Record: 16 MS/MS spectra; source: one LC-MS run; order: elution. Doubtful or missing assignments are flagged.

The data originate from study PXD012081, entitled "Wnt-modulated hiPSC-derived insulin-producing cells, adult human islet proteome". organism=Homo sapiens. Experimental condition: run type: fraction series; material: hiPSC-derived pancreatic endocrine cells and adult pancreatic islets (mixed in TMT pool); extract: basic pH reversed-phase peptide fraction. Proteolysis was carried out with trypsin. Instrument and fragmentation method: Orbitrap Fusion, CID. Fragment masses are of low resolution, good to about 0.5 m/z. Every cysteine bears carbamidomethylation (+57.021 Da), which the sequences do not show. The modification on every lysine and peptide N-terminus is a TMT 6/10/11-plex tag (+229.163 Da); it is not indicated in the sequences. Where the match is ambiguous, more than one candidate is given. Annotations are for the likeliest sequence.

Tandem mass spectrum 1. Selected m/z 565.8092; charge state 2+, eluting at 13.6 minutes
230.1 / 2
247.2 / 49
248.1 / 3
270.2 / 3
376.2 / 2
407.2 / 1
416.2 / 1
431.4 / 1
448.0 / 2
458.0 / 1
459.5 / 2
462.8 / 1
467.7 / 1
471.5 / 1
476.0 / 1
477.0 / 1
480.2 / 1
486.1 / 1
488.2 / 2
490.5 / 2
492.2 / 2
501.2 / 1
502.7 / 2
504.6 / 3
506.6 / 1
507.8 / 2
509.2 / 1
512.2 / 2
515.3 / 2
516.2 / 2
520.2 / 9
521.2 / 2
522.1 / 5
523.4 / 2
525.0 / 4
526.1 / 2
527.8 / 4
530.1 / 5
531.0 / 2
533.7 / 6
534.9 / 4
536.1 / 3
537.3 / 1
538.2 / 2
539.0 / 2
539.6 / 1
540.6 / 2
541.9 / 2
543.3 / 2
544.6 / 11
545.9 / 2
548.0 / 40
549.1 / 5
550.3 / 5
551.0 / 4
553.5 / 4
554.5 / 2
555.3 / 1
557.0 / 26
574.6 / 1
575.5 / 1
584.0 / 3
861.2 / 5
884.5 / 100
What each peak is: -
Proposed peptides: no confident match

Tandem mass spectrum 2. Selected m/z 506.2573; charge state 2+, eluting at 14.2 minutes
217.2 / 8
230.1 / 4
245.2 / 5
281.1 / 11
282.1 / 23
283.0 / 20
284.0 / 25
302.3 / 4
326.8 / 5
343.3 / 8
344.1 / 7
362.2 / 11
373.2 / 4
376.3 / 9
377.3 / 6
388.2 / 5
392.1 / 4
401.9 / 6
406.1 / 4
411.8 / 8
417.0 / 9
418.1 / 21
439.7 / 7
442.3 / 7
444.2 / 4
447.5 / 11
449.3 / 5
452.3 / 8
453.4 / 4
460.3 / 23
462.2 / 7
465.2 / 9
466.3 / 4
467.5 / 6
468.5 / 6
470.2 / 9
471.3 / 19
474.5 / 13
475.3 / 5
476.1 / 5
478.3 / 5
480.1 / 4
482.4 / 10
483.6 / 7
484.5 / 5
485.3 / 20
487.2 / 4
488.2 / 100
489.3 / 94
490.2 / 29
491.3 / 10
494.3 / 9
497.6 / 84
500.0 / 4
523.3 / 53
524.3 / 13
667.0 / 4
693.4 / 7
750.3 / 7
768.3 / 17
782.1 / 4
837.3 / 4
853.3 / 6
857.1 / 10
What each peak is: 376.3 [y3 +NSR] | 523.3 [y4 +F] | 750.3 [b5] | 837.3 [b6 +S] | 245.2 [y2-NH3] | 471.3 [b3-H2O] | 497.6 [parent-H2O++] | 524.3 [y4 isotope]
Proposed peptides:
  DGSFNSR, probability 70%

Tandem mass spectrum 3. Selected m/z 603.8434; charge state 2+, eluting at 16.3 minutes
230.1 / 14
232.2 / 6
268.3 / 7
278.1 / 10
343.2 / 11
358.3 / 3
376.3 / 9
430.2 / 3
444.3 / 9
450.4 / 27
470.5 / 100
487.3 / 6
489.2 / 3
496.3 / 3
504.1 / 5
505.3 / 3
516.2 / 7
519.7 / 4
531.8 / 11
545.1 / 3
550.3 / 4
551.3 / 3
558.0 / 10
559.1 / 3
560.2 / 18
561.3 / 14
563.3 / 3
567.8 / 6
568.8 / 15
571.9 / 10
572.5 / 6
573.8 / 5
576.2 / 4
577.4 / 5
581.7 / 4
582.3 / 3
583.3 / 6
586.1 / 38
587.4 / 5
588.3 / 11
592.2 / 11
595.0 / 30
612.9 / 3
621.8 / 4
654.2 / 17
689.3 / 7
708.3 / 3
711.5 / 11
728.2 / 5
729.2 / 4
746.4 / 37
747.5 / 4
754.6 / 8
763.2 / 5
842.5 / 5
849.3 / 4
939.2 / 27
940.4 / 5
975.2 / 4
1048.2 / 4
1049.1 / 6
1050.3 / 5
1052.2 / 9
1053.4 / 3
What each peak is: -
Proposed peptides: no peptide assigned

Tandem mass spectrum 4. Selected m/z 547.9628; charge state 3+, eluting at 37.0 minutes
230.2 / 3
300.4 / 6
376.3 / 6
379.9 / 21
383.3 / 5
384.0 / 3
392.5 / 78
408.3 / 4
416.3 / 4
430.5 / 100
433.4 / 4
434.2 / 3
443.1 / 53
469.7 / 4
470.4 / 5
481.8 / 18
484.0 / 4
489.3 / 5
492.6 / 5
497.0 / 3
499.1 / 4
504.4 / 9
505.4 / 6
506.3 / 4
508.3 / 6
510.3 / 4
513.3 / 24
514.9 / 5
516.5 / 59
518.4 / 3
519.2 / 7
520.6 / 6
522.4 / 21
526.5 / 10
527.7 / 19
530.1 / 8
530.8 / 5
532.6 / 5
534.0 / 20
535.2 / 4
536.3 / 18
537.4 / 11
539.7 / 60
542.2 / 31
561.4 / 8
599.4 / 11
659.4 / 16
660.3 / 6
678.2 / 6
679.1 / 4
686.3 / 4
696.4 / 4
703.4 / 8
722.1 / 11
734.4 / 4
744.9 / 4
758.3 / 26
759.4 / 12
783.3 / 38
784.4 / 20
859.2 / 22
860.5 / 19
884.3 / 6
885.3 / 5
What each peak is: 599.4 [y5] | 686.3 [y6 +S] | 783.3 [y7 +P] | 392.5 [y7++] | 884.3 [y8 +T] | 443.1 [y8++] | 659.4 [b4] | 758.3 [b5 +V] | 859.2 [b6 +T] | 430.5 [b6++] | 522.4 [b8++ +PS] | 539.7 [y10-H2O++] | 513.3 [b8-H2O++] | 542.2 [parent-H2O+++] | 660.3 [b4 isotope] | 759.4 [b5 isotope] | 784.4 [y7 isotope]
Proposed peptides:
  NDSLVTPSPQQAR, probability 90%
Formula: C66[13C]4H117N20[15N]O24
Source protein: Isoform 2 of Mitochondrial fission factor (MFF, Q9GZY8-2)
Location: 144-156

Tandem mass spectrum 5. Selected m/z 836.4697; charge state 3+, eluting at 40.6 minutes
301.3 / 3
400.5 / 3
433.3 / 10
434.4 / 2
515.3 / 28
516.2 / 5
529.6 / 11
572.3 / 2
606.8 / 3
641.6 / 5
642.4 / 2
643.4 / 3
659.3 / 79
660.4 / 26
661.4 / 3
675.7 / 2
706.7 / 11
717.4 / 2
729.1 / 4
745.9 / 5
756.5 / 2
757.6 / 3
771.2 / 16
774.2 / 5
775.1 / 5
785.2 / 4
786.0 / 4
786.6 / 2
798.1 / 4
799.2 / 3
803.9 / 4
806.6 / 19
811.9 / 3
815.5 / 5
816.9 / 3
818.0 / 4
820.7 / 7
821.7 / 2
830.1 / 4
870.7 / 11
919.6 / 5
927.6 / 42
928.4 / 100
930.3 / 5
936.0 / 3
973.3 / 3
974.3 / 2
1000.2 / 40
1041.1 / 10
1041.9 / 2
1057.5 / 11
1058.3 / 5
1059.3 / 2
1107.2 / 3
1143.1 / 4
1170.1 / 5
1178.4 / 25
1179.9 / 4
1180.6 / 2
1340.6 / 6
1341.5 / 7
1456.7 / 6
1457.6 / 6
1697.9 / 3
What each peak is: -
Proposed peptides: unidentified

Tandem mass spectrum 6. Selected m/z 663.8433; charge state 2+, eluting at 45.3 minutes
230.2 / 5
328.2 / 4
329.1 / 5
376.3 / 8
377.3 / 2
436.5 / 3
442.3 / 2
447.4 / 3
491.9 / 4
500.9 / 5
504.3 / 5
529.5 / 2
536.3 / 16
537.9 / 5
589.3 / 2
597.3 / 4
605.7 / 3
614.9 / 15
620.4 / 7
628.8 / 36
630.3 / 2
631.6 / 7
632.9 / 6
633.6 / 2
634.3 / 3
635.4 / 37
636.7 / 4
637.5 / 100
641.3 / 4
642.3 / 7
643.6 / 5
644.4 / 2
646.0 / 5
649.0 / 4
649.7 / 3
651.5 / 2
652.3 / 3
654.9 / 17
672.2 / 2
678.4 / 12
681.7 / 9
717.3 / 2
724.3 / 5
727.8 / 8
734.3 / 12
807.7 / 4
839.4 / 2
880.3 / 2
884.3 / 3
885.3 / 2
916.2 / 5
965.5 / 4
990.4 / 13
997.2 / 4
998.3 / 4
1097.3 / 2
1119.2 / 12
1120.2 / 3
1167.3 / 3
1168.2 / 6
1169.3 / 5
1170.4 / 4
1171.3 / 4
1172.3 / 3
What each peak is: -
Proposed peptides: none found

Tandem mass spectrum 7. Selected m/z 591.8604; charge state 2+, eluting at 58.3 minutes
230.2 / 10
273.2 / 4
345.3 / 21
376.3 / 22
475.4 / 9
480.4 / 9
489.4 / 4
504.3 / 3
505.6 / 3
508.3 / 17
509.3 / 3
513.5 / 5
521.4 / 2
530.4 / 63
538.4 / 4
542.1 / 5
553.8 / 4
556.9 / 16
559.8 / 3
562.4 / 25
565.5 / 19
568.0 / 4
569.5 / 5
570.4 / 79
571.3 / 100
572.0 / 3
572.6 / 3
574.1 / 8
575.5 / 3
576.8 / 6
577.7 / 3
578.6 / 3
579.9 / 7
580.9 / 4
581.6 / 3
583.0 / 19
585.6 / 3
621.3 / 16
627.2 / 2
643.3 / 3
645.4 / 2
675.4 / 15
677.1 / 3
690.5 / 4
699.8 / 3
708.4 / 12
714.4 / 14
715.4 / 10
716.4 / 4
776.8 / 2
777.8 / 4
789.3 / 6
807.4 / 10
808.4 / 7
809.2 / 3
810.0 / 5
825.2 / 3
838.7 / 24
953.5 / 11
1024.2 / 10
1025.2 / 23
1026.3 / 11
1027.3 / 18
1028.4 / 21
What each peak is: -
Proposed peptides: none found

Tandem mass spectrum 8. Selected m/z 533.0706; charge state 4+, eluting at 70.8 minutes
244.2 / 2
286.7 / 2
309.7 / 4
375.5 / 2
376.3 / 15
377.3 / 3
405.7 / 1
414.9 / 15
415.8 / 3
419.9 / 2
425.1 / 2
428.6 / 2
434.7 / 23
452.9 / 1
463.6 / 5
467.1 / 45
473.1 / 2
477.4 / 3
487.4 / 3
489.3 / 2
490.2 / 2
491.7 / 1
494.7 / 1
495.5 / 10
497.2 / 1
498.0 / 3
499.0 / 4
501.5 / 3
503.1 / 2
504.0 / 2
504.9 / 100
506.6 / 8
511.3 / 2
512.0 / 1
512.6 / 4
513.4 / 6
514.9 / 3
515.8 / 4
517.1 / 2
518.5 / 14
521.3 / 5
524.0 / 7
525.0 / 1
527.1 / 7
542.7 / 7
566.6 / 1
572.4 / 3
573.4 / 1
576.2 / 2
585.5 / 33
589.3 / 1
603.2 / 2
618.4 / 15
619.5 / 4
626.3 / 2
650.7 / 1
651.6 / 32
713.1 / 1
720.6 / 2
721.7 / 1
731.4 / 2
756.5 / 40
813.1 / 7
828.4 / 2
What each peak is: 376.3 [y1 +K] | 618.4 [y3 +LE] | 512.6 [y7++] | 756.5 [b11++] | 813.1 [b12++ +L] | 585.5 [b13+++ +E] | 467.1 [y10+++ or b10+++] | 504.9 [y2 or b11+++] | 377.3 [y1 isotope] | 619.5 [y3 isotope]
Proposed peptides:
  RITMMSRPPVLLEK, probability 35%

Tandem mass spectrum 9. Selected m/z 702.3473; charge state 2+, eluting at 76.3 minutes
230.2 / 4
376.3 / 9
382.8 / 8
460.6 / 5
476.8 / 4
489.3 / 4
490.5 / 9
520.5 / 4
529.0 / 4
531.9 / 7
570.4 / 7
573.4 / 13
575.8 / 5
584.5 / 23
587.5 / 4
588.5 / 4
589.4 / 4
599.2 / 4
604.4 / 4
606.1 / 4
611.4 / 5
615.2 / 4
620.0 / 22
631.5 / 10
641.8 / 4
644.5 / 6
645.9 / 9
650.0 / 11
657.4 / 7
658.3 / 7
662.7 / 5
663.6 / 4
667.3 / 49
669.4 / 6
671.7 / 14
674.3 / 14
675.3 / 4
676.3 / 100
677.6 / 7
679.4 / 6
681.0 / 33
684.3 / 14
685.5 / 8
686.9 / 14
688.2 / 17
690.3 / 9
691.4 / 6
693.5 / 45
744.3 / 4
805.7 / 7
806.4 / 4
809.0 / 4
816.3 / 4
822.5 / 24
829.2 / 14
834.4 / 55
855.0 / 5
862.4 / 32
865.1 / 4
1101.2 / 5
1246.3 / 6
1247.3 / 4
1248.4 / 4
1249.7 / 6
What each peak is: -
Proposed peptides: unidentified

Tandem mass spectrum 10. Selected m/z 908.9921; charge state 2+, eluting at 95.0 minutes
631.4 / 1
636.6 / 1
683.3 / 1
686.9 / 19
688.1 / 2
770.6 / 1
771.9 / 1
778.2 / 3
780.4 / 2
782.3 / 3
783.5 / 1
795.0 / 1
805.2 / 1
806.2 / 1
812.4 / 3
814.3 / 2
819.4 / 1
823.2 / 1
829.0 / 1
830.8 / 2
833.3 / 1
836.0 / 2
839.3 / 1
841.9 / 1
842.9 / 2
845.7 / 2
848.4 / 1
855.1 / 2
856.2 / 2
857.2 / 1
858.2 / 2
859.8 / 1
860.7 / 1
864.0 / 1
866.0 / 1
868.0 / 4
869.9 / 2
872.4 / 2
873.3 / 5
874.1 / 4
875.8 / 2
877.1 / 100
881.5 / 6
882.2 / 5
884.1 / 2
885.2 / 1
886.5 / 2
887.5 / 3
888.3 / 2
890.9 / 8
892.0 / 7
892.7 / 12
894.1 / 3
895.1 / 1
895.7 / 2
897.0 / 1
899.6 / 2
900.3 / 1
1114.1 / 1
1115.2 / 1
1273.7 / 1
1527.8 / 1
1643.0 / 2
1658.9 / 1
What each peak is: -
Proposed peptides: none found

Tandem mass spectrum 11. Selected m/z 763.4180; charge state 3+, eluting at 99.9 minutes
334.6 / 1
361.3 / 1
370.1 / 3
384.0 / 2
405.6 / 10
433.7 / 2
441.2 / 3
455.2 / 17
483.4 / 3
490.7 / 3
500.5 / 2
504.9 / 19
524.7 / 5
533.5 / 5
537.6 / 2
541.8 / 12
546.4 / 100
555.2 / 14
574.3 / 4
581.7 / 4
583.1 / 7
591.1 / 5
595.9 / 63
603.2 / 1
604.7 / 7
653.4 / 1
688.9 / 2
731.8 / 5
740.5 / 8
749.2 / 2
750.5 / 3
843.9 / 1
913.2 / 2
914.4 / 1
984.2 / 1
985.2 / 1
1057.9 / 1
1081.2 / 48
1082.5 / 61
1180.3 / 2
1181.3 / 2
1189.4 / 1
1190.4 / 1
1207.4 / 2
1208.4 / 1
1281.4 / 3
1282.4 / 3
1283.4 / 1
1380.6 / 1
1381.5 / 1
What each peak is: -
Proposed peptides: unknown

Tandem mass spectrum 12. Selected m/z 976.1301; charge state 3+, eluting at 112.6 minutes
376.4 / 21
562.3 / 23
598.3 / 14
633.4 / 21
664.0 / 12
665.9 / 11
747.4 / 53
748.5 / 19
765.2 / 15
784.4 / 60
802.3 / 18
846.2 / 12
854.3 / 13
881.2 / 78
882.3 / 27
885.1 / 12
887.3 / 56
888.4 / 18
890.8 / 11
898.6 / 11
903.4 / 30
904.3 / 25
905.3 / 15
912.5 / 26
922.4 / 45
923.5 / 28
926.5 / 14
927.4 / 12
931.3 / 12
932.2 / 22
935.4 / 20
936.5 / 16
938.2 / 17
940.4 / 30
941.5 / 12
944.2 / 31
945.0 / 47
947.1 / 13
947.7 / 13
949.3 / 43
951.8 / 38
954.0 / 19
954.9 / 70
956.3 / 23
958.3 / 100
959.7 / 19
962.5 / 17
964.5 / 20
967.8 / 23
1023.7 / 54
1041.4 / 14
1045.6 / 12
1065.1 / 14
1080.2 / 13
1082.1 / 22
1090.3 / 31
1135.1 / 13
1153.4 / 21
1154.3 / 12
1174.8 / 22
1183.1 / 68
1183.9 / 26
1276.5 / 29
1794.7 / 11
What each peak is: 376.4 [y1 +K] | 562.3 [y2 +W] | 633.4 [y3 +A] | 747.4 [y4 +N] | 846.2 [y5 +V] | 903.4 [y6 +G] | 1153.4 [y8 +SY] | 1023.7 [y16++] | 1174.8 [y19++ +SSQ] | 881.2 [b6] | 887.3 [b14++] | 1041.4 [b17++ +SYG] | 1090.3 [b18++ +V] | 1183.1 [b20++ +NA] | 1276.5 [b21++ +W] | 931.3 [y14++ or b15++] | 748.5 [y4 isotope] | 882.3 [b6 isotope] | 1154.3 [y8 isotope]
Proposed peptides:
  DSM(ox)SSQPSCTGLNYSYGVNAWK, probability 99%
Formula: C120[13C]8H194N30[15N]2O42S2
Source protein: Zinc finger MYM-type protein 3 (ZMYM3, Q14202)
Location: 1051-1072

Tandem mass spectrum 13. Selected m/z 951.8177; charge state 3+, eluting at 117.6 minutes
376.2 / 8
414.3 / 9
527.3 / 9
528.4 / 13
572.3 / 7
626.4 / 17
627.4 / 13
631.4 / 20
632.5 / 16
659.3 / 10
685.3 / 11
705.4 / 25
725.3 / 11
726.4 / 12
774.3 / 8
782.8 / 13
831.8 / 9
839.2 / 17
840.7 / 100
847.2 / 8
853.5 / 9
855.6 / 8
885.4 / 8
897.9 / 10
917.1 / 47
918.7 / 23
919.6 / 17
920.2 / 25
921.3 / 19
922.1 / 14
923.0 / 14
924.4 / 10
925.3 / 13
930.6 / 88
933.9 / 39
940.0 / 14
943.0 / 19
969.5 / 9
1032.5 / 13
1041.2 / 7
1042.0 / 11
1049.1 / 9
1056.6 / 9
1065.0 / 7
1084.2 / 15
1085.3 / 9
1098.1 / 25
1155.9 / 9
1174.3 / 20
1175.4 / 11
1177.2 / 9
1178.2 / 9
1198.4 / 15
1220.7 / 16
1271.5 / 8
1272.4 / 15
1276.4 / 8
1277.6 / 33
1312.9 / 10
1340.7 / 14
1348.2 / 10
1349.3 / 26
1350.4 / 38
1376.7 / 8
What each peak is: 725.3 [y7] | 1084.2 [y10 +PYV] | 840.7 [y16++] | 1041.2 [y20++] | 1098.1 [y21++ +L] | 1220.7 [y23++ +NM] | 1277.6 [y24++ +L] | 659.3 [b4] | 1174.3 [b9] | 1271.5 [b10 +P] | 885.4 [b15++] | 933.9 [b16++ +P] | 1065.0 [b18++ +YV] | 1085.3 [y10 isotope] | 1175.4 [b9 isotope]
Proposed peptides:
  ALNMLGESEPSAPSRPYVVSGYSGR, probability 90%
Formula: C121[13C]4H198N33[15N]O40S
Source protein: Brother of CDO (BOC, Q9BWV1)
Location: 683-707

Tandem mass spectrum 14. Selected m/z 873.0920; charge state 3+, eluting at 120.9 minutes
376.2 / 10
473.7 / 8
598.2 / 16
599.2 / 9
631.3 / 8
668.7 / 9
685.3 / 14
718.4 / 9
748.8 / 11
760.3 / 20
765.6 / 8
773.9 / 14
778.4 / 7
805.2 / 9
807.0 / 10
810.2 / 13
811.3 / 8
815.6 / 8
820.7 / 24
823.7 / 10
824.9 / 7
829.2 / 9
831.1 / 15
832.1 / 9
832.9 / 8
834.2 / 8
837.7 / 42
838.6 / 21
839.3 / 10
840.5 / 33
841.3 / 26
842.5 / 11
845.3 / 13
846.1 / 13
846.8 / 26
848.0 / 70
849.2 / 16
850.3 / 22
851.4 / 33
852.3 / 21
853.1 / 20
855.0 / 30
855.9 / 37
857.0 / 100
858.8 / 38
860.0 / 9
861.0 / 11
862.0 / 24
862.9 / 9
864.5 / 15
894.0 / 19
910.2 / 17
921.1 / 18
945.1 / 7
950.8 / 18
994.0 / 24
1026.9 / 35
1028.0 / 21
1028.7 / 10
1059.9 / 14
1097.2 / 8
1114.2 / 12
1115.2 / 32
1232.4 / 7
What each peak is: -
Proposed peptides: no peptide assigned

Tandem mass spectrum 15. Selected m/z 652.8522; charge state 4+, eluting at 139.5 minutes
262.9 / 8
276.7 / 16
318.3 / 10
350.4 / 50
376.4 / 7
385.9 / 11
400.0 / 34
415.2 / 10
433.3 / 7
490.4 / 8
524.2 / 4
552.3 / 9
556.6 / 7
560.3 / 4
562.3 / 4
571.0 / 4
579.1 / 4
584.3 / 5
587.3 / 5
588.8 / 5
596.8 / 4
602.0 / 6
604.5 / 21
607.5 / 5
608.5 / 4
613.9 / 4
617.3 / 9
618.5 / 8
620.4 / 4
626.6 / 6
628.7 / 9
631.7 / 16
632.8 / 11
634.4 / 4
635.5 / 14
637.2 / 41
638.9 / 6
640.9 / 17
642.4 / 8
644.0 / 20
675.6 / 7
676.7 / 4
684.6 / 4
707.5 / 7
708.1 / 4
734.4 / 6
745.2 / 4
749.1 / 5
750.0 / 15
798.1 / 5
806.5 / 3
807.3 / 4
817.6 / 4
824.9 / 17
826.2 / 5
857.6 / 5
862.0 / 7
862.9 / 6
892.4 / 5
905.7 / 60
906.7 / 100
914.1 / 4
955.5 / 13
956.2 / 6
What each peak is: 571.0 [y10++] | 857.6 [y13++ +TDK] | 905.7 [y14++ +P] | 604.5 [y14+++] | 955.5 [y15++ +V] | 415.2 [b3 +GAG] | 552.3 [b4 +H] | 276.7 [b4++] | 350.4 [b5++ +M(ox)] | 400.0 [b6++ +V]
Proposed peptides:
  GAGHM(ox)VPTDKPLAAFTMFSR, probability 95%
Formula: C111[13C]8H188N28[15N]2O31S2
Source protein: Lysosomal protective protein (CTSA, P10619)
Location: 454-473

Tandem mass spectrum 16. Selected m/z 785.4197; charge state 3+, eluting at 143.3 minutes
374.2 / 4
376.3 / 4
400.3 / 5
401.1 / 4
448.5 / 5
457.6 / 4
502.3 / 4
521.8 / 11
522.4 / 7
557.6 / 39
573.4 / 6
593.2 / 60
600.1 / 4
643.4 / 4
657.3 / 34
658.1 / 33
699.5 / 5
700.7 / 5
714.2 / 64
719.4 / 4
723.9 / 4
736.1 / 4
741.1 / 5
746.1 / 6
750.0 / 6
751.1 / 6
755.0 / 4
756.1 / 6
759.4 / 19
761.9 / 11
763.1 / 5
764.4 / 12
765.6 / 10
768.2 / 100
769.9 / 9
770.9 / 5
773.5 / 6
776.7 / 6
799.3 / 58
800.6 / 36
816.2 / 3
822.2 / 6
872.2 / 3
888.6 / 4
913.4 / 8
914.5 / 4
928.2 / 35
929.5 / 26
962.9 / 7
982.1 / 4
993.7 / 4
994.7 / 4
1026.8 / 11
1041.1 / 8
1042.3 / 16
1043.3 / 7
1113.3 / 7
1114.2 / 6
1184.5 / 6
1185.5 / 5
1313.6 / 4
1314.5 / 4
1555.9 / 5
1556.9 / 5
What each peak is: 799.3 [y7] | 928.2 [y8 +E] | 1041.1 [y9 +I] | 913.4 [b6] | 1042.3 [b7 +E] | 1113.3 [b8 +A] | 1184.5 [b9 +A] | 593.2 [b9++] | 1313.6 [b10 +E] | 657.3 [b10++] | 714.2 [b11++ +I] | 1026.8 [b17++] | 914.5 [b6 isotope] | 1043.3 [b7 isotope] | 1114.2 [b8 isotope] | 1185.5 [b9 isotope] | 1314.5 [b10 isotope]
Proposed peptides:
  LELQSLEAAEIEPEAQAQR, probability 99%
Formula: C98[13C]4H169N26[15N]O36
Source protein: Serine/threonine-protein kinase 11-interacting protein (STK11IP, Q8N1F8)
Location: 580-598